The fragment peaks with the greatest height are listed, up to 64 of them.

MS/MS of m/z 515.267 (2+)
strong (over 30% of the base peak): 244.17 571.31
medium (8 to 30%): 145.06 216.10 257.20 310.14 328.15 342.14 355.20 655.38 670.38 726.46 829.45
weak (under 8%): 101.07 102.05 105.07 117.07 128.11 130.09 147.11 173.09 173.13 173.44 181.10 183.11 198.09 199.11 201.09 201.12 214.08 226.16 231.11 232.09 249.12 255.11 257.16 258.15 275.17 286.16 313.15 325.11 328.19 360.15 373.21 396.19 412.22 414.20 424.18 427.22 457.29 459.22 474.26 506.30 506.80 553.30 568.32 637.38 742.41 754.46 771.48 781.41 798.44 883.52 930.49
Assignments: 101.07 = immonium Q; 102.05 = immonium E; 117.07 = a2; 130.09 = y1-NH3; 145.06 = b2; 147.11 = y1; 181.10 = PT-H2O internal; 198.09 = SQ-H2O internal; 199.11 = PT internal; 214.08 = b3-H2O; 216.10 = SQ internal; 226.16 = y2-H2O; 232.09 = b3; 244.17 = y2; 286.16 = y5(2+); 310.14 = PTE-H2O internal; 328.15 = PTE internal; 342.14 = b4-H2O; 355.20 = y3-H2O; 360.15 = b4; 373.21 = y3; 412.22 = SQVP internal; 427.22 = VPTE internal; 459.22 = b5; 474.26 = y4; 553.30 = y5-H2O; 571.31 = y5; 670.38 = y6; 781.41 = y7-NH3; 798.44 = y7
ID: SGSQVPTEPK (99%)
Matched intensity: 67%; Cleavages seen: 8 of 9; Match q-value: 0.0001; Protein match: Syndecan-4 (SDC4, P31431); Species: Homo sapiens; Neutral mass: 1028.519 Da; Stretches of unproven order: S1-G2

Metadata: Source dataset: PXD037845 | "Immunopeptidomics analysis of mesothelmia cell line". Taxon: Homo sapiens. The peptides under study were measured in the absence of a protease digestion step. The experiment used Orbitrap Fusion as its mass spectrometer.